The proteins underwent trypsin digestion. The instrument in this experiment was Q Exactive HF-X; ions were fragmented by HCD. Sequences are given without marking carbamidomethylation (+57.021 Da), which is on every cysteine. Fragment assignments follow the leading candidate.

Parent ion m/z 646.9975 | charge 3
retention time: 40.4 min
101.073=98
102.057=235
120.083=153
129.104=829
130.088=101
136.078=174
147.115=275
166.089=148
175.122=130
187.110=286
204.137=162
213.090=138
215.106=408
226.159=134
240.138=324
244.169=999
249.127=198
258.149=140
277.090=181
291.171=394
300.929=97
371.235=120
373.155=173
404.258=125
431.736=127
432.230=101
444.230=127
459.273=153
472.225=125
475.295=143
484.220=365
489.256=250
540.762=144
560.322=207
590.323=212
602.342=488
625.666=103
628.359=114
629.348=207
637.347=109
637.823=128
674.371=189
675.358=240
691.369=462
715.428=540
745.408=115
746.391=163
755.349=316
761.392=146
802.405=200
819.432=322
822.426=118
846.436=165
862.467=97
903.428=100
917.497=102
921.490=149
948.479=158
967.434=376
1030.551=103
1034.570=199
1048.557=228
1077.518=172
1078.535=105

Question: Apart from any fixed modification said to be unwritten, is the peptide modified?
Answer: Yes, specifically oxidation on M2 and oxidation on M7.

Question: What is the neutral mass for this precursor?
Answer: 1937.971 Da, obtained as 3 × (m/z − 1.00728).

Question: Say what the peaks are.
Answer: 147.115 = y1 | 204.137 = y2 | 291.171 = y3 | 404.258 = y4 | 475.295 = y5 | 590.323 = y6 | 691.369 = y7 | 819.432 = y8 | 948.479 = y9 | 1077.518 = y10 | 489.256 = b4 | 602.342 = b5 | 715.428 = b6 | 862.467 = b7 | 431.736 = b7^2 | 129.104 = y1-H2O | 130.088 = y1-NH3 | 187.110 = y2-NH3 | 802.405 = y8-NH3 | 472.225 = b4-NH3 | 625.666 = p-CH4SO^3 | 240.138 = internal LSG-H2O | 258.149 = internal LSG | 101.073 = imm Q | 102.057 = imm E

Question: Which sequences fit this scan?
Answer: {"KM(+15.99)NVLLM(+15.99)EEQTDALSGK": "secure"}
Further peaks fit a co-eluting peptide: EFNVKPYNEAANTGNLR, 3+, precursor 646.33. Ions: 175.122 = y1 | 459.273 = y4 | 560.322 = y5 | 674.371 = y6 | 745.408 = y7